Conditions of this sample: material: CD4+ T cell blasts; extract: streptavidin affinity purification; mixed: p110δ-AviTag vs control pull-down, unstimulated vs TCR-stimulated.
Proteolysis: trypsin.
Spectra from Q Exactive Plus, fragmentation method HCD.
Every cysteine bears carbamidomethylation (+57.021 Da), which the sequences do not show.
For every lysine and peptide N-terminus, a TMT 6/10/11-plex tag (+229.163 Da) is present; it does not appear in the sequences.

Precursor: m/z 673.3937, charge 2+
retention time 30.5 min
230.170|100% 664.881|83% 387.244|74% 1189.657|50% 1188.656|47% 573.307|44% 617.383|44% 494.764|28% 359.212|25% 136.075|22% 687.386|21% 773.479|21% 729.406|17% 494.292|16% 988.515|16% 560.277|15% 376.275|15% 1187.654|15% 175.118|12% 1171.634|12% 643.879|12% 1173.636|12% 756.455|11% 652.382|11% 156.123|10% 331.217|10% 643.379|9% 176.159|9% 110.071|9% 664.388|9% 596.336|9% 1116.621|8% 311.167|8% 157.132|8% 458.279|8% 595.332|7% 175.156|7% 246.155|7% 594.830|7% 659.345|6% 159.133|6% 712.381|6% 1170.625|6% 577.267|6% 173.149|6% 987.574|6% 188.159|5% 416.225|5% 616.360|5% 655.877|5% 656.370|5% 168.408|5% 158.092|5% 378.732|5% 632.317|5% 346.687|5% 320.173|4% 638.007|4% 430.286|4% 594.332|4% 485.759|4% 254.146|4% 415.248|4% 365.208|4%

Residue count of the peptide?
Its length is 8 residues.

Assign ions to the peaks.
230.17 whole tag | 331.22 a1 | 359.21 b1 | 365.21 b4^2 | 376.28 y1 | 378.73 y5-NH3^2 | 387.24 y5^2 | 430.29 a2 | 458.28 b2 | 485.76 b7^2 | 494.29 y7^2 | 573.31 b3 | 617.38 y4 | 664.39 precursor-H2O^2 | 664.88 precursor-NH3^2 | 712.38 b4-NH3 | 729.41 b4 | 756.46 y5-NH3 | 773.48 y5 | 987.57 y7

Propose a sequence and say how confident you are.
EVDRPGSK (99%)

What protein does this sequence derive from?
Large ribosomal subunit protein uL3 (Rpl3, P27659), residues 59 to 66.

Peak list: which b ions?
b1, b2, b3, b4 and b7.

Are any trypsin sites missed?
No missed sites.

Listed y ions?
y1, y4, y5 and y7.